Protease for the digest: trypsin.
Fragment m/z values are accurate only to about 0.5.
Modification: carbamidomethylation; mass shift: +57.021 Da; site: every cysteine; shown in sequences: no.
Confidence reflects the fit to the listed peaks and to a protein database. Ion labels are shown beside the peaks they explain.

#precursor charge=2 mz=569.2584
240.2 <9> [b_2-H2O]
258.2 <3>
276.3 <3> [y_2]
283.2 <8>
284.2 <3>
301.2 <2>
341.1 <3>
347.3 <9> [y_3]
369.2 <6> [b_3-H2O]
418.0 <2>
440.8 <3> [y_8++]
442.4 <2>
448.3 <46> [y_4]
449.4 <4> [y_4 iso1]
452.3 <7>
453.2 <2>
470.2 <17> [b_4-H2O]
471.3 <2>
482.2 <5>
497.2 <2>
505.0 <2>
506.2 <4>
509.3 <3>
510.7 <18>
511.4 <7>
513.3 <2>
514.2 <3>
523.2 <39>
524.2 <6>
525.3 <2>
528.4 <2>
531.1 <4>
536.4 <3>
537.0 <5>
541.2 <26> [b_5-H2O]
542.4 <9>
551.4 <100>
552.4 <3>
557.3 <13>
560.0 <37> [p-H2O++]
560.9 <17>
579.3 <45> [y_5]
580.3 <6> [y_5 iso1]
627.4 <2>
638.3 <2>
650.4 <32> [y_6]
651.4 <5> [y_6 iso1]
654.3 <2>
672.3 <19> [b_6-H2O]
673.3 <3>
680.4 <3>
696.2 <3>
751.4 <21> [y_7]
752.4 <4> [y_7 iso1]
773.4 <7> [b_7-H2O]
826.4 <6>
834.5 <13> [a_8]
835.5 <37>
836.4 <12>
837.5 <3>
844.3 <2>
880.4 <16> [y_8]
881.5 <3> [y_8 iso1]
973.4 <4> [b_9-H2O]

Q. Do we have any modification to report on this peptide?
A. No, there is none to report.

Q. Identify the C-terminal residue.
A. That is lysine (K).

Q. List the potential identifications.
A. EQETAMTAEK
Match confidence: near certain

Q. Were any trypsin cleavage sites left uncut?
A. There are none.

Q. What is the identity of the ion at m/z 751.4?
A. For m/z 751.4, the assignment is y_7: the last 7 residues (TAMTAEK), charge 1+.

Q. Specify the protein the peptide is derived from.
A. Uncharacterized protein (A0A8W8ISU9), residues 148 to 157 (shared; other genes: 1).